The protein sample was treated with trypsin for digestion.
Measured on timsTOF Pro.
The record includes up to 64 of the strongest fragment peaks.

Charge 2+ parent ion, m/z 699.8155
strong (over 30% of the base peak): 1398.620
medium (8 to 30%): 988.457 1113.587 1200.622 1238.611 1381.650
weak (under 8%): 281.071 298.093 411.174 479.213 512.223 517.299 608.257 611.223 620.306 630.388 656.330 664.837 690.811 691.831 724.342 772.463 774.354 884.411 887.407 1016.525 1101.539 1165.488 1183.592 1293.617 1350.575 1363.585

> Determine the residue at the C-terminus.
Lysine, i.e. K.

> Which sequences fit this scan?
C(cam)HLTYVFDESK
Certainty: 0.99
Could also be: none close

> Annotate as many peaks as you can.
b2 = 298.093; b3 = 411.174; b4 = 512.223; y5-NH3 = 608.257; parent-H2O^2 = 690.811; y6 = 724.342; b6 = 774.354; y7 = 887.407; y8 = 988.457; y9 = 1101.539; b9 = 1165.488; y10 = 1238.611; parent = 1398.620
Probable second peptide in the scan: AQSPDEAALVATAR (2+), giving y6 = 630.388; y8 = 772.463; y10 = 1016.525; y11 = 1113.587